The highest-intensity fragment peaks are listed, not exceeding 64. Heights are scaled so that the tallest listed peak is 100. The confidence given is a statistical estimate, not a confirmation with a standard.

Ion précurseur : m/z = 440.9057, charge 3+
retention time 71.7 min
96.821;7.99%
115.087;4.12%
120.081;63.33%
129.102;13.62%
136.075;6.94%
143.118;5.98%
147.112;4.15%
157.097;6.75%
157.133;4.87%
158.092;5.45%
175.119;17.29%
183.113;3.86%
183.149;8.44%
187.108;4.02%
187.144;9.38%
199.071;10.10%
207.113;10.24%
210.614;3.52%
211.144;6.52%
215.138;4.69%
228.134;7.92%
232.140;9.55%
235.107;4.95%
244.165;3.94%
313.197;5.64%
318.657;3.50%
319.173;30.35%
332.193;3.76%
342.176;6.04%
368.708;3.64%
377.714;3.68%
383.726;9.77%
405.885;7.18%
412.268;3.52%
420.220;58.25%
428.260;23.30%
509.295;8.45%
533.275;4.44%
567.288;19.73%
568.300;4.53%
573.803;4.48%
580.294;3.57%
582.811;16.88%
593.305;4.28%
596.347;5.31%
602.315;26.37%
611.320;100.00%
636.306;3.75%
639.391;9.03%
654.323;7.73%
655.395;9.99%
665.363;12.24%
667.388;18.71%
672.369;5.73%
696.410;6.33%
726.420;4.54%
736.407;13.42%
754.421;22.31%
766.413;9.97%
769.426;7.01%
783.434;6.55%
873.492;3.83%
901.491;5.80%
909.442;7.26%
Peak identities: 175.119: y1; 232.140: y2; 319.173: y3; 420.220: y4; 210.614: y4++; 567.288: y5; 654.323: y6; 909.442: y9; 533.275: y10++; 582.811: y11++; 611.320: y12++; 157.097: b2; 412.268: b4; 596.347: b6; 667.388: b7; 754.421: b8; 377.714: b8++; 901.491: b9; 573.803: b12++; 158.092: y1-NH3; 636.306: y6-H2O; 318.657: y6-H2O++; 602.315: y12-H2O++; 736.407: b8-H2O; 368.708: b8-H2O++; 129.102: a2; 639.391: a7; 873.492: a9; 207.113: int. SF-CO; 235.107: int. SF; 313.197: int. GVR; 120.081: imm F
Peptide: VGVRPSASFTSGR
How sure: 99%
Other candidates: none
Mass error: +0.5 ppm | Matched intensity: 69% | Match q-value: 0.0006 | Precursor neutral mass: 1319.695 Da | Specificity: one end was not made by the enzyme | Residues the ladder does not order: P5-S6

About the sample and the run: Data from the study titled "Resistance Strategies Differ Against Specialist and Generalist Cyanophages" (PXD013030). Experimental condition: organism: Synechococcus; treatment: uninfected. Protein cleavage by trypsin. Spectra from Q Exactive, fragmentation method HCD.